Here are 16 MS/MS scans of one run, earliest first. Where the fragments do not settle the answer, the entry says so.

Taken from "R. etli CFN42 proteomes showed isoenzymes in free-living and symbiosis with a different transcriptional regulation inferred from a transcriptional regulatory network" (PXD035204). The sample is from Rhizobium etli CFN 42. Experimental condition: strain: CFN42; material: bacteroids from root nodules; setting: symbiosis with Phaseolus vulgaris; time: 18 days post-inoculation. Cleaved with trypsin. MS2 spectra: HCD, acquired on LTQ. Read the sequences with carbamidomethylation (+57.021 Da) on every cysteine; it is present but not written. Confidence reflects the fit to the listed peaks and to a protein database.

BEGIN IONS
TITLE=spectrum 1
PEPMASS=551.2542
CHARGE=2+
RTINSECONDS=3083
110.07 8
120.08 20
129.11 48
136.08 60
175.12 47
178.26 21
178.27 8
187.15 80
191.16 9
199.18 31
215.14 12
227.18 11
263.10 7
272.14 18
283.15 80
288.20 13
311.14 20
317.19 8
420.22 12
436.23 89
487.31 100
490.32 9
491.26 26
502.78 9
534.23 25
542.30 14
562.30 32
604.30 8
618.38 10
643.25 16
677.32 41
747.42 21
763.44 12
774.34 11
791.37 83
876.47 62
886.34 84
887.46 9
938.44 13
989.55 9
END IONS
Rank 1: YFNN(+0.98)AASASR, 0.98
Calculated mass: 1100.4887 Da
Precursor mass error: +4.7 ppm
From protein: Protein HflC (hflC, Q2K6H1)
Observed mass: 1100.494 Da
Residues whose order the peaks leave open: S7-S9
Fragment annotation:
175.12: y1
420.22: y4
491.26: y5
562.30: y6
677.32: y7
791.37: y8
938.44: y9
311.14: b2
774.34: y8-NH3
283.15: a2
120.08: immonium F
136.08: immonium Y

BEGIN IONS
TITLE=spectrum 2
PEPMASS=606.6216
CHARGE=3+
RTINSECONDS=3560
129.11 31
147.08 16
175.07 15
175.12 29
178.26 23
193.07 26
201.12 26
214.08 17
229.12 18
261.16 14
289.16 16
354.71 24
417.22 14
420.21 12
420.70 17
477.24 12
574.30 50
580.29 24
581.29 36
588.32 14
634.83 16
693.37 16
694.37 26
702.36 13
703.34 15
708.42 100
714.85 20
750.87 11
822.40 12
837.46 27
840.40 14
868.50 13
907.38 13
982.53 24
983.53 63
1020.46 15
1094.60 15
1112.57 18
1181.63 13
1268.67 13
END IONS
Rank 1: SSGSACSSGSLEPSHVLR, 0.90
Calculated mass: 1816.8374 Da
Precursor mass error: +3.1 ppm
From protein: Cysteine desulfurase (RHE_PD00222, Q79BF2)
Observed mass: 1816.843 Da
Residues whose order the peaks leave open: G3-A5, G9-L11, P13-L17
Fragment annotation:
175.12: y1
708.42: y6
354.71: y6^2
837.46: y7
1094.60: y10
1181.63: y11
1268.67: y12
634.83: y12^2
714.85: y13^2
822.40: y16^2
175.07: b2
214.08: b3-H2O
147.08: a2

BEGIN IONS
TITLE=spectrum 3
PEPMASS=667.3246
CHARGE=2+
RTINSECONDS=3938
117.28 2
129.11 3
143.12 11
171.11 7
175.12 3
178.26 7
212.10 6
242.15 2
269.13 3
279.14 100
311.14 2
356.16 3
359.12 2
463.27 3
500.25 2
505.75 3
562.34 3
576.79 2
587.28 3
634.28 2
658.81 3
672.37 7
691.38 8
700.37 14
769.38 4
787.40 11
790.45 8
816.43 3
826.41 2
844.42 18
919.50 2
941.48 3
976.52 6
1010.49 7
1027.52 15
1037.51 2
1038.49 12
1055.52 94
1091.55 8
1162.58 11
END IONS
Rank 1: VRDESISGPNPY, 0.99
Calculated mass: 1332.6310 Da
Precursor mass error: +2.7 ppm
Observed mass: 1332.635 Da
Residues whose order the peaks leave open: V1-E4
Fragment annotation:
279.14: y2
634.28: y6
500.25: b4
587.28: b5
700.37: b6
787.40: b7
844.42: b8
941.48: b9
1055.52: b10
576.79: b11^2
769.38: b7-H2O
826.41: b8-H2O
1037.51: b10-H2O
1038.49: b10-NH3
672.37: a6
816.43: a8
1027.52: a10
658.81: prec-NH3^2
212.10: internal PN
269.13: internal GPN
356.16: internal SGPN

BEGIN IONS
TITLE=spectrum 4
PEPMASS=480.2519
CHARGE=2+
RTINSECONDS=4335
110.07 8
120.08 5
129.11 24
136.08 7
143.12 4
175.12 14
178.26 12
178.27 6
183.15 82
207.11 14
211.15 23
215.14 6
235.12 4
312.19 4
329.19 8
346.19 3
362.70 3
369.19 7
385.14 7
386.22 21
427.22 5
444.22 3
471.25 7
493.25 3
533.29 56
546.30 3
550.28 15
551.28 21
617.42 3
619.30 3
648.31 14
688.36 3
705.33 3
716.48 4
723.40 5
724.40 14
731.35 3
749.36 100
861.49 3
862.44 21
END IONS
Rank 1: PITDFPGGR, 0.99
Calculated mass: 958.4872 Da
Precursor mass error: +2.1 ppm
From protein: Glyoxalase protein (RHE_CH02471, Q2K7D8)
Observed mass: 958.489 Da
Residues whose order the peaks leave open: P6-G8
Fragment annotation:
175.12: y1
386.22: y4
533.29: y5
648.31: y6
749.36: y7
862.44: y8
211.15: b2
312.19: b3
427.22: b4
369.19: y4-NH3
731.35: y7-H2O
183.15: a2
471.25: prec-H2O^2
215.14: internal IT
120.08: immonium F

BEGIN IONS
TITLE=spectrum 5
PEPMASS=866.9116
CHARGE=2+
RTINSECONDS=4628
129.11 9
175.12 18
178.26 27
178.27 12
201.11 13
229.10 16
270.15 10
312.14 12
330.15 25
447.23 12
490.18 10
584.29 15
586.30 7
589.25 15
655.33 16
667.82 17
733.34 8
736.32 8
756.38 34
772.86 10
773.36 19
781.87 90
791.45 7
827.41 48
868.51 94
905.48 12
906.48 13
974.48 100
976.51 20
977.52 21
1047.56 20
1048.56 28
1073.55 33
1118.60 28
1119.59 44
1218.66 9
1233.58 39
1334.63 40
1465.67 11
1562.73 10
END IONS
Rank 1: DDNGNVAAANTTVVN(+0.98)TR, 0.40; DDNGNVAAAN(+0.98)TTVVNTR, 0.25
Observed mass: 1731.809 Da
Fragment annotation (best match):
175.12: y1
791.45: y7
905.48: y8
976.51: y9
1047.56: y10
1118.60: y11
906.48: y8 M+1
977.52: y9 M+1

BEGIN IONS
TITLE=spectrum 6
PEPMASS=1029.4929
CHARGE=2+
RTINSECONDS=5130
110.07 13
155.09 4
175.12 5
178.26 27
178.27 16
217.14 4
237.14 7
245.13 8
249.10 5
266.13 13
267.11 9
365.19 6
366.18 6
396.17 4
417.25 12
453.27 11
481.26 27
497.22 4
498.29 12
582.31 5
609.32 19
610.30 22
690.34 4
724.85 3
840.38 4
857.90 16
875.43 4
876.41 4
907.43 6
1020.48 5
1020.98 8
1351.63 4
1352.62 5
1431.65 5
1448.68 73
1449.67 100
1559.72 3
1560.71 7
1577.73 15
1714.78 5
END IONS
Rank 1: IMVHQ(+0.98)PSGGFQGQASDIER, 0.80; IMVHQPSGGFQ(+0.98)GQASDIER, 0.15
From protein: ATP-dependent Clp protease proteolytic subunit 2 (clpP2, Q2K9U7)
Observed mass: 2056.971 Da
Fragment annotation (best match):
175.12: y1
417.25: y3
690.34: y6
875.43: y8
1351.63: y13
1448.68: y14
724.85: y14^2
1577.73: y15
1714.78: y16
857.90: y16^2
907.43: y17^2
245.13: b2
481.26: b4
610.30: b5
1431.65: y14-NH3
1559.72: y15-H2O
1560.71: y15-NH3
217.14: a2
453.27: a4
582.31: a5
1020.48: prec-H2O^2
1020.98: prec-NH3^2
237.14: internal VH
267.11: internal HQ(+0.98)
366.18: internal VHQ(+0.98)
110.07: immonium H

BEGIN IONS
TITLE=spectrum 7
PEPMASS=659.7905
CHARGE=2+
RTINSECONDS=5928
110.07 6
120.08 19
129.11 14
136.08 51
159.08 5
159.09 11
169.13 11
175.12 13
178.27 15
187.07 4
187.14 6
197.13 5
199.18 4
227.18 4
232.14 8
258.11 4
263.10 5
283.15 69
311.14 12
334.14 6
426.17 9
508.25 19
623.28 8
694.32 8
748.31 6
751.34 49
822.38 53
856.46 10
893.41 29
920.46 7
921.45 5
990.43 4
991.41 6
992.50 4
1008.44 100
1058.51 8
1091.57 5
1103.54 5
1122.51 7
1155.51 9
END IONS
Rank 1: YFN(+0.98)AAGADFEGR, 0.99
Calculated mass: 1317.5626 Da
Precursor mass error: +2.9 ppm
From protein: UDP-glucose 4-epimerase (galE3, Q2K357)
Observed mass: 1317.566 Da
Residues whose order the peaks leave open: F9-E10
Fragment annotation:
175.12: y1
232.14: y2
508.25: y4
623.28: y5
694.32: y6
751.34: y7
822.38: y8
893.41: y9
1008.44: y10
1155.51: y11
311.14: b2
426.17: b3
990.43: y10-H2O
991.41: y10-NH3
283.15: a2
159.08: internal N(+0.98)A-CO
187.07: internal N(+0.98)A
258.11: internal N(+0.98)AA
263.10: internal FN(+0.98)
334.14: internal FN(+0.98)A
120.08: immonium F
136.08: immonium Y

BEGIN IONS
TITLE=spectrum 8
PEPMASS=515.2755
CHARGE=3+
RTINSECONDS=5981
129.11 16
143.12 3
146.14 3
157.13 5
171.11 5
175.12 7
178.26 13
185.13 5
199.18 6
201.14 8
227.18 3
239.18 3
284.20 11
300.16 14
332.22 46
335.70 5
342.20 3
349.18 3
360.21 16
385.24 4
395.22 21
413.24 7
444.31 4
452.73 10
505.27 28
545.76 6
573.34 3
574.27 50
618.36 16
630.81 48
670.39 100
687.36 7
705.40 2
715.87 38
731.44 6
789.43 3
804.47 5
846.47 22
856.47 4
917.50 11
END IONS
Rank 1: IGILGGEN(+0.98)ETDRLR, 0.99
Calculated mass: 1542.8002 Da
Precursor mass error: +2.9 ppm
From protein: Probable phosphonate ABC transporter, substrate-binding protein (RHE_CH00159, Q2KDV2)
Observed mass: 1542.805 Da
Residues whose order the peaks leave open: G6-E7, E9-D11, R12-L13
Fragment annotation:
175.12: y1
444.31: y3
789.43: y6
395.22: y6^2
452.73: y7^2
545.76: y9^2
574.27: y10^2
630.81: y11^2
687.36: y12^2
715.87: y13^2
171.11: b2
284.20: b3
143.12: a2

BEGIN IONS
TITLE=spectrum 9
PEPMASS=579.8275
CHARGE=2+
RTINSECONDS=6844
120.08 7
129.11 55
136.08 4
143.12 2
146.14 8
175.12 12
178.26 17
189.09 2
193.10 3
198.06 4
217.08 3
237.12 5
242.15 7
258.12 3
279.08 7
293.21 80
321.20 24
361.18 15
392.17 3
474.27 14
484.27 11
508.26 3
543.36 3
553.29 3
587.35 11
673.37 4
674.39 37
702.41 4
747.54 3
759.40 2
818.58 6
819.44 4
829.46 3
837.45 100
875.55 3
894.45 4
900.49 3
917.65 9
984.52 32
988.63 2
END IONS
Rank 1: none found
Observed mass: 1157.640 Da

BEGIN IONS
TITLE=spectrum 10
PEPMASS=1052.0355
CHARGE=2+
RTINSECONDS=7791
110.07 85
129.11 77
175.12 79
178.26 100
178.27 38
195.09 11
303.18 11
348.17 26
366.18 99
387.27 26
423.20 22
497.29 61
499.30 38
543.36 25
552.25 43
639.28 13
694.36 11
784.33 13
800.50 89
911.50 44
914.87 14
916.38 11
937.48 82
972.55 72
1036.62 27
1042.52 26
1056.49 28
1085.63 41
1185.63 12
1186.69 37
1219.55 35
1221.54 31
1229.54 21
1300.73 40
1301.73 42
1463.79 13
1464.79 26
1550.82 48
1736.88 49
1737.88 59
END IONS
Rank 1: DLHGESYNTLGDGTVGVVLR via the M+1 peak, 0.99
Calculated mass: 2101.0440 Da
From protein: aldehyde dehydrogenase (NAD(+)) (RHE_CH01722, Q2K9G9)
Observed mass: 2102.056 Da (M+1 peak)
Residues whose order the peaks leave open: D1-L2, G11-D12, G13-V15, G16-V17, V18-L19
Fragment annotation:
175.12: y1
387.27: y3
543.36: y5
800.50: y8
972.55: y10
1085.63: y11
1186.69: y12
1300.73: y13
1463.79: y14
1550.82: y15
1736.88: y17
937.48: y18^2
366.18: b3
423.20: b4
552.25: b5
639.28: b6
916.38: b8
348.17: b3-H2O
784.33: b7-H2O
1042.52: prec-H2O^2
195.09: internal HG
110.07: immonium H
1301.73: y13 M+1
1464.79: y14 M+1
1737.88: y17 M+1

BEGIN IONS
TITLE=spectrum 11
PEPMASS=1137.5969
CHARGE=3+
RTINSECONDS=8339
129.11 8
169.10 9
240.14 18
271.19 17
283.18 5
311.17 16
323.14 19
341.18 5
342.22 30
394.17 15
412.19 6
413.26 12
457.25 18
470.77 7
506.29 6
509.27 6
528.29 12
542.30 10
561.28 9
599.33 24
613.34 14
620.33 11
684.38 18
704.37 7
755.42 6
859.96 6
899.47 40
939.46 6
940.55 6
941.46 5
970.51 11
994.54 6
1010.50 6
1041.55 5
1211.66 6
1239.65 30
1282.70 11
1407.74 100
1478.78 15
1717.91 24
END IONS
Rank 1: AEAASAPKADAAPAKAEAAPAAAPAPTAAPAAVSAGGNR via the M+1 peak, 0.60
Observed mass: 3409.769 Da (M+1 peak)
Fragment annotation:
561.28: y6
899.47: y10
970.51: y11
1041.55: y12
1239.65: y14
620.33: y14^2
1407.74: y16
704.37: y16^2
1478.78: y17
1717.91: y20
412.19: b5-H2O
169.10: internal AP
240.14: internal AAP
311.17: internal AAPA
341.18: internal APTA
509.27: internal PAPTAA

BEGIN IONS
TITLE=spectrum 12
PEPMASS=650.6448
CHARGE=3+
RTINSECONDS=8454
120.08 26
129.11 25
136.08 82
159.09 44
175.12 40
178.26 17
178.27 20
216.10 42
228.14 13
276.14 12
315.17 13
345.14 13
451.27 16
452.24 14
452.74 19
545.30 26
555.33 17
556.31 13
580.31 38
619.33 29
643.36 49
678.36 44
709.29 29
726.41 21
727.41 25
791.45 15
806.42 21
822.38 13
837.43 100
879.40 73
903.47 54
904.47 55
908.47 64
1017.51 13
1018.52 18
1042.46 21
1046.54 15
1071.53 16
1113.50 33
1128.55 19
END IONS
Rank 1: EVHGN(+0.98)GNLGYAWAEYLR, 0.75; EVHGNGN(+0.98)LGYAWAEYLR, 0.15
From protein: Hypothetical conserved protein (RHE_PD00079, Q8KL08)
Observed mass: 1948.913 Da
Fragment annotation (best match):
175.12: y1
451.27: y3
580.31: y4
837.43: y6
908.47: y7
1071.53: y8
1128.55: y9
709.29: b7
822.38: b8
879.40: b9
1042.46: b10
1113.50: b11
228.14: internal NL
136.08: immonium Y
159.09: immonium W

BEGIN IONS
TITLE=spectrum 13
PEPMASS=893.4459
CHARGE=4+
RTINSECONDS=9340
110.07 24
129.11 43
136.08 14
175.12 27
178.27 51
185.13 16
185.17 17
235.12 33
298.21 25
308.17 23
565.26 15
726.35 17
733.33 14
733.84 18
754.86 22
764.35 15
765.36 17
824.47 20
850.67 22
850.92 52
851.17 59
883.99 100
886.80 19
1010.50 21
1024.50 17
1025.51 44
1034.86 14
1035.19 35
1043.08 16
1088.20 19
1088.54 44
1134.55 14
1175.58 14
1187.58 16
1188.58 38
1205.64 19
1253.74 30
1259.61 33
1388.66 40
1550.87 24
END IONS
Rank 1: AVHCFAIGALLGRPGAADLVDHGMDYLWNHHR via the M+1 peak, 0.60
Observed mass: 3569.754 Da (M+1 peak)
Fragment annotation:
175.12: y1
1025.51: y7
733.33: y11^2
1034.86: y28^3
1088.20: y29^3
850.67: y30^4
308.17: b3
110.07: immonium H
136.08: immonium Y
733.84: y11^2 M+1
850.92: y30^4 M+1
851.17: y30^4 M+2
1035.19: y28^3 M+1
1088.54: y29^3 M+1

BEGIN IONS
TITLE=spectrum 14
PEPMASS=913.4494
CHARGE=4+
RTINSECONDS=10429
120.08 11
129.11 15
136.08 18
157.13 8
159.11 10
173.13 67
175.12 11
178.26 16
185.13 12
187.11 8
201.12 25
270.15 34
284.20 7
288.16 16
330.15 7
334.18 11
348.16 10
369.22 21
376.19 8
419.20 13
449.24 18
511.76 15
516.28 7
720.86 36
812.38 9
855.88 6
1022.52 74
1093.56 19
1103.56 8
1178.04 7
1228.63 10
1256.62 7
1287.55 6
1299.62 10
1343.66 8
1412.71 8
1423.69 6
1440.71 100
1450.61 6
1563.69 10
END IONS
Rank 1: SISVFLDAVYNHFGPDGNYIPSYAPLFTDHHR via the M+1 peak, 0.90
Calculated mass: 3648.7426 Da
From protein: Malto-oligosyltrehalose trehalohydrolase (RHE_PF00263, Q2JZ33)
Observed mass: 3649.768 Da (M+1 peak)
Residues whose order the peaks leave open: S1-I2, V4-I20, P25-L26, F27-D29
Fragment annotation:
175.12: y1
449.24: y3
812.38: y6
1022.52: y8
511.76: y8^2
1093.56: y9
1256.62: y10
1343.66: y11
1440.71: y12
720.86: y12^2
201.12: b2
288.16: b3
1423.69: y12-NH3
270.15: b3-H2O
369.22: b4-H2O
516.28: b5-H2O
173.13: a2
159.11: internal SV-CO
187.11: internal SV
330.15: internal PSY-H2O
334.18: internal SVF
348.16: internal PSY
376.19: internal FLD
419.20: internal PSYA
120.08: immonium F
136.08: immonium Y

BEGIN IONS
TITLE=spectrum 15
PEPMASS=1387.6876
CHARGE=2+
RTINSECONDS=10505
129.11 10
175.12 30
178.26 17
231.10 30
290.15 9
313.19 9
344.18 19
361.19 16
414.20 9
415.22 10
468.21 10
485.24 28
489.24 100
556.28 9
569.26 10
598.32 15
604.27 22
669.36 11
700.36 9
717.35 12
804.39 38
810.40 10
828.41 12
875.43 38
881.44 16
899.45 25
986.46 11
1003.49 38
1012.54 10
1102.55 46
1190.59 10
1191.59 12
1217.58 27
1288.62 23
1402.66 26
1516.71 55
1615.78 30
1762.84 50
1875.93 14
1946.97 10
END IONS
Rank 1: TEIAN(+0.98)GLQAIFVNNADVQASLDGAADR, 0.95
Calculated mass: 2773.3519 Da
Precursor mass error: +3.2 ppm
From protein: sn-glycerol-3-phosphate-binding periplasmic protein UgpB (ugpBch2, Q2K4V1)
Observed mass: 2773.361 Da
Residues whose order the peaks leave open: T1-E2, N5-L7, G23-A24
Fragment annotation:
175.12: y1
290.15: y2
361.19: y3
489.24: y5
604.27: y6
717.35: y7
804.39: y8
875.43: y9
1003.49: y10
1102.55: y11
1217.58: y12
1288.62: y13
1402.66: y14
1516.71: y15
1615.78: y16
1762.84: y17
1875.93: y18
1946.97: y19
231.10: b2
344.18: b3
415.22: b4
700.36: b7
828.41: b8
899.45: b9
1012.54: b10
986.46: y10-NH3
569.26: b6-H2O
810.40: b8-H2O
881.44: b9-H2O
313.19: internal LQA
414.20: internal N(+0.98)GLQ

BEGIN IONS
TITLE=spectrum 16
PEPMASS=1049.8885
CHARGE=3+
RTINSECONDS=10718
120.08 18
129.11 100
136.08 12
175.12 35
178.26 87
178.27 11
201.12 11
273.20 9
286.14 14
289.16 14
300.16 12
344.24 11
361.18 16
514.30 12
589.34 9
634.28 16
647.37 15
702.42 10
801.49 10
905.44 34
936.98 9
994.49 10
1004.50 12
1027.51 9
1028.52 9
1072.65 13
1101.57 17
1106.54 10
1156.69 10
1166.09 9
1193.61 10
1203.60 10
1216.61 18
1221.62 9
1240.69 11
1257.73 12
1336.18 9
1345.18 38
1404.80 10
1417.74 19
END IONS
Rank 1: SLINNPDLSVDFNALEFGQGTLVLTELAR via the M+1 peak, 0.90
Calculated mass: 3145.6295 Da
From protein: Hypothetical conserved protein (RHE_PD00034, Q8KKW4)
Observed mass: 3146.644 Da (M+1 peak)
Residues whose order the peaks leave open: S1-L2, I3-E16, G18-Q19, G20-L22, T25-A28
Fragment annotation:
175.12: y1
589.34: y5
702.42: y6
801.49: y7
1072.65: y10
1257.73: y12
1404.80: y13
201.12: b2
1240.69: y12-NH3
120.08: immonium F